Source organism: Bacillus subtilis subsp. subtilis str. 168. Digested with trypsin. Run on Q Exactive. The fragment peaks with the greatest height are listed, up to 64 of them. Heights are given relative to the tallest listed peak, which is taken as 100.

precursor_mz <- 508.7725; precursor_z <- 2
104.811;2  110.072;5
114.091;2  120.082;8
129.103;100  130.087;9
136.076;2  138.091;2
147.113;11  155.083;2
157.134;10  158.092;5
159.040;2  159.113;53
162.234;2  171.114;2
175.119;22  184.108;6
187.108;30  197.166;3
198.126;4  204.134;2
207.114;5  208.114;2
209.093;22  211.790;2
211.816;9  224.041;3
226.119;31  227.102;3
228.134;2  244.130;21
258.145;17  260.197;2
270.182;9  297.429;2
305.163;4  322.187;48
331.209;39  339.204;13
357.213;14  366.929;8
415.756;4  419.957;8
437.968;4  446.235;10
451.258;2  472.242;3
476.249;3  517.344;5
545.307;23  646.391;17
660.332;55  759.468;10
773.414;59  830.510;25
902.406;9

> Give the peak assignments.
y1-NH3: 158.092
y1: 175.119
b2-H2O: 226.119
b2-NH3: 227.102
b2: 244.130
y3: 331.209
b3-H2O: 339.204
b3: 357.213
y4: 446.235
y8 2+: 451.258
b4: 472.242
y5: 545.307
y6: 660.332
y7: 773.414

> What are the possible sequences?
DKLDVN(deam)GVR
Confidence: confident